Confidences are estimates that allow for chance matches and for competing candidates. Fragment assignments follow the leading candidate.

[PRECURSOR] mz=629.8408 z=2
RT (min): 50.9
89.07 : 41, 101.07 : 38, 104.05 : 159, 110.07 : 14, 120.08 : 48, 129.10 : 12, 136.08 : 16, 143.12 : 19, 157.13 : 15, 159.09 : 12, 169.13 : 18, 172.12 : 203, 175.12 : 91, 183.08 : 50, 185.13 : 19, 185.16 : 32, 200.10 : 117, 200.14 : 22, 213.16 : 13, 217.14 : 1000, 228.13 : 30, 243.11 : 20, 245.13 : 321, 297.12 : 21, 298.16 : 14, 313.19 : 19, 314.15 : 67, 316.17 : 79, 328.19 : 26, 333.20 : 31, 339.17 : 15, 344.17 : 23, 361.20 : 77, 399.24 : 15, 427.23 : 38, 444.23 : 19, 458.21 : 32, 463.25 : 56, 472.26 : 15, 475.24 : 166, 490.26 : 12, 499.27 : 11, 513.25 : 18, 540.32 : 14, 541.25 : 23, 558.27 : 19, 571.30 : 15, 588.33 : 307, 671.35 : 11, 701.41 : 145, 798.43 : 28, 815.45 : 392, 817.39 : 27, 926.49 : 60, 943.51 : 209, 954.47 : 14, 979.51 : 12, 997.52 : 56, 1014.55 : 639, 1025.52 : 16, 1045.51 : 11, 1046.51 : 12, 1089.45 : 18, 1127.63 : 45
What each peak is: {"y1": 175.12, "y2": 361.20, "y3": 475.24, "y4": 588.33, "y5": 701.41, "y6": 815.45, "y7": 943.51, "y7++": 472.26, "y8": 1014.55, "y9": 1127.63, "b2": 245.13, "b3": 316.17, "b4": 444.23, "b5": 558.27, "b6": 671.35, "y2-NH3": 344.17, "y3-NH3": 458.21, "y4-NH3": 571.30, "y6-NH3": 798.43, "y7-NH3": 926.49, "y8-NH3": 997.52, "y8-NH3++": 499.27, "b3-H2O": 298.16, "b5-NH3": 541.25, "a2": 217.14, "int(IA-CO)": 157.13, "int(IA)": 185.13, "int(AQ)": 200.10, "int(NI-CO)": 200.14, "int(NI)": 228.13, "int(QN)": 243.11, "int(IAQ)": 313.19, "int(AQN)": 314.15, "int(IAQN)": 427.23, "imm Q": 101.07, "imm M": 104.05, "imm W": 159.09}
Sequence: MIAQNIINWR (prob. 0.99)
PTMs: none
Calculated mass: 1257.6652 Da
Mass error: +1.5 ppm
Backbone bonds with an ion: 9 of 9
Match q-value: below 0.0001
Source protein: S1 RNA-binding domain-containing protein (GPY51_18545, A0A6L9JSL3)
Taxon: Photorhabdus laumondii
Precursor neutral mass: 1257.667 Da

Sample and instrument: Sample from Photorhabdus laumondii. For digestion, trypsin was used. Spectrometer: Q Exactive.